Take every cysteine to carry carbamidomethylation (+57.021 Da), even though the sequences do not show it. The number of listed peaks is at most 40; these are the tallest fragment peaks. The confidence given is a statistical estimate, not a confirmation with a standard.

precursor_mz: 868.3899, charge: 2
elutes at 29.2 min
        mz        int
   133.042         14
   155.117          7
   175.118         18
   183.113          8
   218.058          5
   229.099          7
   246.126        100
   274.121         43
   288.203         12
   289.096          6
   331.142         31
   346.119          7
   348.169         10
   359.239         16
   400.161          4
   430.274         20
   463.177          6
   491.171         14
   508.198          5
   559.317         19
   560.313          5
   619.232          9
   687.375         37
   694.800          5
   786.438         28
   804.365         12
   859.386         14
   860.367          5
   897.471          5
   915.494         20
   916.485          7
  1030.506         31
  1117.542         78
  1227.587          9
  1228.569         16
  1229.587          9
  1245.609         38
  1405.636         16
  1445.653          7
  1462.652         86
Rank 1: CLGCQSDEVQEAALR [99%]
Modified residues: only the fixed ones
Formula: C68H114N22O27S2
Calculated monoisotopic mass: 1734.7665 Da
Mass error: -0.7 ppm
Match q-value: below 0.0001
Source protein: Telomere_reg-2 domain-containing protein (CELE_F55A12.5, O01756)
Location: 802-816
Taxon: Caenorhabditis elegans
Measured neutral mass: 1734.765 Da
Residues whose order the peaks leave open: C1-L2
Labelled peaks:
133.042 → a1
175.118 → y1
218.058 → GC internal
246.126 → a2
274.121 → b2
288.203 → y2
289.096 → CQ internal
331.142 → b3
346.119 → GCQ internal
359.239 → y3
430.274 → y4
463.177 → a4
491.171 → b4
559.317 → y5
619.232 → b5
687.375 → y6
694.800 → y12-NH3 2+
786.438 → y7
859.386 → precursor-H2O 2+
897.471 → y8-H2O
915.494 → y8
1030.506 → y9
1117.542 → y10
1227.587 → y11-H2O
1228.569 → y11-NH3
1245.609 → y11
1405.636 → y12
1462.652 → y13

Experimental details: The sample comes from Caenorhabditis elegans. Conditions of this sample: material: embryos; treatment: heat stress (26 °C); extract: GFP-Trap immunoprecipitation. Enzymatic digestion was performed using trypsin. Fragmentation by HCD; spectra measured on Orbitrap Exploris 480.